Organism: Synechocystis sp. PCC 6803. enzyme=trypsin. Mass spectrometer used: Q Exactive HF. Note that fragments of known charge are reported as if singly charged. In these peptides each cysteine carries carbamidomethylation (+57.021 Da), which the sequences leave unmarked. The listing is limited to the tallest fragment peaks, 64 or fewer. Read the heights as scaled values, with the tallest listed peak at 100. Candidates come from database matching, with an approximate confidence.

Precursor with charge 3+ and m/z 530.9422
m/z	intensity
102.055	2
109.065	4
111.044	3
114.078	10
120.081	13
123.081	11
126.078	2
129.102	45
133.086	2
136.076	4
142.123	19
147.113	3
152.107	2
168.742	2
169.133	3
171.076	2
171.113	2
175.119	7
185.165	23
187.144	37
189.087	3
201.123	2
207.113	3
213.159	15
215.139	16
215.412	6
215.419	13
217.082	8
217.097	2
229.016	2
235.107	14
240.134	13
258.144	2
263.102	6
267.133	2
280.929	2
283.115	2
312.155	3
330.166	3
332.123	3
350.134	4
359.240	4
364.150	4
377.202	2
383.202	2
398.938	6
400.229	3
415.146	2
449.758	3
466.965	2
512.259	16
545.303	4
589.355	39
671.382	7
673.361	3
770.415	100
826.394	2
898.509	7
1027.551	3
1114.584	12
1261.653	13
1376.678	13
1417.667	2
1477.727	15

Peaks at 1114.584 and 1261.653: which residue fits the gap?
Taking the difference yields 147.069, in agreement with phenylalanine (F), residue mass 147.068.

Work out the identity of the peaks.
175.119: y1
359.240: y3
545.303: y5
673.361: y6
770.415: y7
898.509: y8
449.758: y8^2+
1027.551: y9
1114.584: y10
1261.653: y11
1376.678: y12
1477.727: y13
215.139: b2
330.166: b3
312.155: b3-18
187.144: a2
189.087: internal TD-28
207.113: internal FS-28
217.082: internal TD
217.097: internal FS-18
235.107: internal FS
240.134: internal EK-18
258.144: internal EK
263.102: internal DF
332.123: internal DFS-18
350.134: internal DFS
364.150: internal TDF
102.055: immonium E
120.081: immonium F

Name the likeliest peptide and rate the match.
ITDFSEKPQGEALR
Probability: 99%
Not ruled out: none

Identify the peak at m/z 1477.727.
Peak m/z 1477.727 -> y13: the last 13 residues (TDFSEKPQGEALR), charge 1+.